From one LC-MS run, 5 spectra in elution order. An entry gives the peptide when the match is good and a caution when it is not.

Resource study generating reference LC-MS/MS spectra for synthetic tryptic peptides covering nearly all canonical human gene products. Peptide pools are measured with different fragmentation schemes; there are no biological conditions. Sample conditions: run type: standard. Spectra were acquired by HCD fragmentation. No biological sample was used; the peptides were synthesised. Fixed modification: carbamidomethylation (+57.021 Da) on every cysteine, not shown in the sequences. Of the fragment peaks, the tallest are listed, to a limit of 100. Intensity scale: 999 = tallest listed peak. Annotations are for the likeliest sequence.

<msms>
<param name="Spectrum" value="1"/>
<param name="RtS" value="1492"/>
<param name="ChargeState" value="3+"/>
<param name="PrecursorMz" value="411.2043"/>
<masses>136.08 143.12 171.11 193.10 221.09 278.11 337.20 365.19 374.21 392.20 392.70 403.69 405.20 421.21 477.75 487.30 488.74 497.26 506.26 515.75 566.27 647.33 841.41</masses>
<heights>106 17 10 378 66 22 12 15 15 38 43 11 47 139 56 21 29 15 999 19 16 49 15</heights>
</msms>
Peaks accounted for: 506.26 (y9 2+), 193.10 (a2), 421.21 (y7 2+), 136.08 (imm Y), 221.09 (b2), 477.75 (y8 2+), 647.33 (y5), 405.20 (precursor-H2O 3+), 392.70 (y6 2+), 392.20 (y10 3+), 278.11 (b3), 487.30 (y4), 143.12 (internal GL-CO), 374.21 (y3), 365.19 (internal GLGH), 841.41 (y7), 171.11 (internal GL)
Top candidate: GYGLGHCLQAR
Reliability: 99%
Share of listed intensity explained: 95%; Bond coverage: 8 of 10; Residues the ladder does not order: Q9-R11

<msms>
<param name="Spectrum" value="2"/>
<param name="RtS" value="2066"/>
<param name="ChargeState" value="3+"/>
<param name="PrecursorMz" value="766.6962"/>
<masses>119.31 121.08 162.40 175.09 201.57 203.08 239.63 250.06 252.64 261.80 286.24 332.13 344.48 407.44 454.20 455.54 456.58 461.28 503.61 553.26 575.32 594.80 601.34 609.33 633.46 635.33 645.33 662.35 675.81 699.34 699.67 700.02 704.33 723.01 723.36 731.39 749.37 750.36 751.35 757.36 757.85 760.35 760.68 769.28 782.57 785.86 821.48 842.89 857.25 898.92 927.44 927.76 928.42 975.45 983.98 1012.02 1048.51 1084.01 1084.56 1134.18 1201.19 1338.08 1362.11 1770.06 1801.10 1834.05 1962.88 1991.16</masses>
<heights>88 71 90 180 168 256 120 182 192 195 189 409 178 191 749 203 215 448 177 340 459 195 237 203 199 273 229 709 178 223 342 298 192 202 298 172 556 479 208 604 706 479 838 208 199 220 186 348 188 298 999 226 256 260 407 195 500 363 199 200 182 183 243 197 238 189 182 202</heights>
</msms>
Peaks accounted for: 927.44 (y15 2+), 760.68 (precursor-H2O 3+), 1048.51 (y17 2+), 332.13 (b3), 983.98 (y16 2+), 1084.01 (y18 2+), 699.67 (y17 3+ iso1), 898.92 (y14 2+), 203.08 (b2), 699.34 (y17 3+), 723.01 (y18 3+), 175.09 (a2)
Top candidate: MAELGLNEHHQNEVINYMR
Reliability: 90%
Share of listed intensity explained: 25%; Bond coverage: 5 of 18; Residues the ladder does not order: L6-R19

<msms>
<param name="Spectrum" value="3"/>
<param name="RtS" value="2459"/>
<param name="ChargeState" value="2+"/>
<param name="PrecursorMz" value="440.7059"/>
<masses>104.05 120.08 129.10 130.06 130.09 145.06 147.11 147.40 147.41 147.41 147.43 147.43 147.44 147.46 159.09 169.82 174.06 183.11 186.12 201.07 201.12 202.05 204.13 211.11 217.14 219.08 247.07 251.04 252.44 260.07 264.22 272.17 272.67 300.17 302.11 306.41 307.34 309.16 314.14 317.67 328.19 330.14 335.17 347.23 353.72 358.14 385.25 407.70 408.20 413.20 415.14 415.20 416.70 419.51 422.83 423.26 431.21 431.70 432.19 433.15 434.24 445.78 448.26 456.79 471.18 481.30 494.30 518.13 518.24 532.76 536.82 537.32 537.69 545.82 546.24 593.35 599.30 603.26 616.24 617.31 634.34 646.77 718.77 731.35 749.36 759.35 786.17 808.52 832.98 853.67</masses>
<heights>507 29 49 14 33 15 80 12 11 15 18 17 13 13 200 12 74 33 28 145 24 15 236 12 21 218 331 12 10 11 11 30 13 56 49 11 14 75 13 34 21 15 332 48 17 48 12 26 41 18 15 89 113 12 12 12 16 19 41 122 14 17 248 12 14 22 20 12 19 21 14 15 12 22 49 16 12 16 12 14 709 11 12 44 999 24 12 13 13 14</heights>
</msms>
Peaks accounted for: 749.36 (y6), 634.34 (y5), 104.05 (imm M), 335.17 (y3), 247.07 (b2), 448.26 (y4), 204.13 (y2), 219.08 (a2), 159.09 (imm W), 433.15 (b3), 415.20 (internal DWL), 147.11 (y1), 309.16 (y5-NH3 2+), 300.17 (internal WL), 129.10 (y1-H2O), 302.11 (internal DW), 546.24 (b4), 731.35 (y6-H2O), 432.19 (precursor-NH3 2+), 317.67 (y5 2+), 130.09 (y1-NH3), 272.17 (internal WL-CO), 186.12 (y2-H2O), 518.24 (a4), 431.70 (precursor-H2O 2+), 431.21 (internal WLM), 415.14 (b3-H2O), 617.31 (y5-NH3)
Top candidate: MDWLMGK
Reliability: 99%
Share of listed intensity explained: 78%; Bond coverage: 6 of 6; Residues the ladder does not order: none

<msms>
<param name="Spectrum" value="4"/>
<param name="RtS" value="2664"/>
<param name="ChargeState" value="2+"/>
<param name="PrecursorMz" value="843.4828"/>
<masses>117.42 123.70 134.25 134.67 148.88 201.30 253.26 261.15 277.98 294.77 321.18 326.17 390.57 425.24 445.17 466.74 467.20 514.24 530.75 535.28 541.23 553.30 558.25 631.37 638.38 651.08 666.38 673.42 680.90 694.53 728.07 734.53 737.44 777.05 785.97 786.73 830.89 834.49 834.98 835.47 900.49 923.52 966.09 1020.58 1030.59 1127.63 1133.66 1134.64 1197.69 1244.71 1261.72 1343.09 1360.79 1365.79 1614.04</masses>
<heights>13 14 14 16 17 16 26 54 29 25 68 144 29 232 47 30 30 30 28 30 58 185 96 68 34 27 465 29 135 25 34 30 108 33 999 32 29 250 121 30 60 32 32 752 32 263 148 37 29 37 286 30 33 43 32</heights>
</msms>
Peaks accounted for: 785.97 (y15 2+), 1020.58 (y10), 666.38 (b6), 1261.72 (y12), 425.24 (b4), 553.30 (b5), 1133.66 (y11), 326.17 (b3), 680.90 (y13 2+), 834.98 (precursor-NH3 2+), 737.44 (y14 2+), 631.37 (y12 2+), 321.18 (y3), 900.49 (b8), 1365.79 (b13), 1244.71 (y12-NH3), 1360.79 (y13), 535.28 (b5-H2O)
Top candidate: DPLVQLPHPAALISSK
Reliability: 99%
Share of listed intensity explained: 71%; Bond coverage: 8 of 15; Residues the ladder does not order: P7-H8, P9-I13, S14-K16

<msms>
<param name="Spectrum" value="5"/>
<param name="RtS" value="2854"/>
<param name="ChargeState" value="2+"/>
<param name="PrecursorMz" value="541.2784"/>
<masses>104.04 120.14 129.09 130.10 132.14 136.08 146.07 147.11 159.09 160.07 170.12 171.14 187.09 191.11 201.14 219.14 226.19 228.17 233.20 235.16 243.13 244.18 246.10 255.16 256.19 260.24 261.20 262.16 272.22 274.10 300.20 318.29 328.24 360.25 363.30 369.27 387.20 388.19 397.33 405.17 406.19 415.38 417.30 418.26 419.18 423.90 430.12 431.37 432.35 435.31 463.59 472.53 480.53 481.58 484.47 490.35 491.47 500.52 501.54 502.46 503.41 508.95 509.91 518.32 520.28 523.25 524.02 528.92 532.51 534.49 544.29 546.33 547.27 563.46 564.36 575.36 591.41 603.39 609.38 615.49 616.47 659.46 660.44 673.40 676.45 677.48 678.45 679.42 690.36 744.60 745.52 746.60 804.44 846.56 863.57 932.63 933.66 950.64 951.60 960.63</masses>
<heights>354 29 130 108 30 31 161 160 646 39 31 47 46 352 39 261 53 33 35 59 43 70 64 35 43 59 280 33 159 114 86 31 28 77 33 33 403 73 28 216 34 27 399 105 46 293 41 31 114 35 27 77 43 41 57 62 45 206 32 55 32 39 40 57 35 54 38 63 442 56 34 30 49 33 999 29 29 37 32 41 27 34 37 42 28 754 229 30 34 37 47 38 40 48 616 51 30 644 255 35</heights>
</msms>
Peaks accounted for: no assignments
Top candidate: MSWLFGVNK
Reliability: 60%